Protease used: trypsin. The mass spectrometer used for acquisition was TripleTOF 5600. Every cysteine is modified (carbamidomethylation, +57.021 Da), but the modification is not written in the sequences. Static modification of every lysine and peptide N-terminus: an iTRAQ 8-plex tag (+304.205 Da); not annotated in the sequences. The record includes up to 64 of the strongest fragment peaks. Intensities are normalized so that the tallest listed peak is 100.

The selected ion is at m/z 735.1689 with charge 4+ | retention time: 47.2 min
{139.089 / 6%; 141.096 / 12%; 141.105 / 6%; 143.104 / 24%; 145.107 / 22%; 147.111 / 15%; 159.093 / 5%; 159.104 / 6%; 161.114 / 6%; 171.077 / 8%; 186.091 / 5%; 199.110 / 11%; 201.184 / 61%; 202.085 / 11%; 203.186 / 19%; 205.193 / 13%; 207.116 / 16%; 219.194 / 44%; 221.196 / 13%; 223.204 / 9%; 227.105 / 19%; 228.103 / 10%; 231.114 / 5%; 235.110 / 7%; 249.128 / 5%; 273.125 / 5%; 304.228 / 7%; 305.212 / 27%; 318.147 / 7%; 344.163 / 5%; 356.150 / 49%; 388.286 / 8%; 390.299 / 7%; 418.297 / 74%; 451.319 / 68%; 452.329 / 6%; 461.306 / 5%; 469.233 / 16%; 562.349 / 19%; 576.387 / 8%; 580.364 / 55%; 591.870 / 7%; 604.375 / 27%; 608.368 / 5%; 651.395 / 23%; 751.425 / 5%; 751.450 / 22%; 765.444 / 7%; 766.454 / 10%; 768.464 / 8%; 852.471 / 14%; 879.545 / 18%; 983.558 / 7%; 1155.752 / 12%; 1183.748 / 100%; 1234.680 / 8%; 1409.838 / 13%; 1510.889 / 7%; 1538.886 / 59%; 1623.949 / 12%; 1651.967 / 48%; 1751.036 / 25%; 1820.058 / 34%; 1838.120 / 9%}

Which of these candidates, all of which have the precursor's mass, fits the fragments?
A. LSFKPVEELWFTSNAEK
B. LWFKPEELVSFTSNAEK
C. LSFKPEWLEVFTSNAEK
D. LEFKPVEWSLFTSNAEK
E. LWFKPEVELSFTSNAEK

B, LWFKPEELVSFTSNAEK. The b and y ions that match come to 9 for A, 13 for B, 6 for C, 6 for D and 11 for E.

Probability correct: 99%
Annotated peaks: 159.093 immonium W, 227.105 internal PE, 235.110 internal SF, 305.212 intact tag, 390.299 a1, 418.297 b1, 451.319 y1, 469.233 internal PEEL, 562.349 y2-H2O, 576.387 a2, 580.364 y2, 604.375 b2, 651.395 y3, 751.450 b3, 765.444 y4, 766.454 internal WFK, 852.471 y5, 1155.752 a4, 1183.748 b4, 1409.838 b6, 1510.889 a7, 1538.886 b7, 1651.967 b8, 1751.036 b9, 1820.058 b10-H2O